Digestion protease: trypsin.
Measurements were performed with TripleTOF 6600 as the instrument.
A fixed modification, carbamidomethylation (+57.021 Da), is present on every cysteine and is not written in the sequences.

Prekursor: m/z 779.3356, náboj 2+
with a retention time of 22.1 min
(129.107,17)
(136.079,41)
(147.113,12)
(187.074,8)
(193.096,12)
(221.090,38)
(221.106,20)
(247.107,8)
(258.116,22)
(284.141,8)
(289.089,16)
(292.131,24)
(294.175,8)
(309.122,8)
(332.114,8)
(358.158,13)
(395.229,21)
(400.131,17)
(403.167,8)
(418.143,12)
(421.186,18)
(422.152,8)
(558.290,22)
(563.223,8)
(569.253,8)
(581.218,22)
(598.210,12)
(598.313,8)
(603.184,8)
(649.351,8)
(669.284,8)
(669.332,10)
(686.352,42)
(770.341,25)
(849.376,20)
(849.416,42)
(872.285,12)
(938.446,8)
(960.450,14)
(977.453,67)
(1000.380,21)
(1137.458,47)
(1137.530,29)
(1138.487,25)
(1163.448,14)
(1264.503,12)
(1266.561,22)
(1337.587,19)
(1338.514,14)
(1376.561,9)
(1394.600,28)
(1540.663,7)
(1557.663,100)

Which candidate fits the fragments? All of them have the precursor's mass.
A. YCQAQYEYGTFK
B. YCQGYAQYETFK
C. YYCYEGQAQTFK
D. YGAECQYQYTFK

(D)
Ion types: b and y; matched: 5 for A, 5 for B, 5 for C and 16 for D.

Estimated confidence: near certain
Peaks accounted for:
136.079 immonium Y
147.113 y1
193.096 a2
221.090 b2
292.131 b3
395.229 y3
403.167 b4-18
558.290 y4
569.253 y8^2+
669.284 y10^2+
669.332 y5-17
686.352 y5
770.341 prec-18^2+
849.416 y6
960.450 y7-17
977.453 y7
1000.380 b8
1163.448 b9
1264.503 b10
1266.561 y9
1337.587 y10
1394.600 y11
1557.663 prec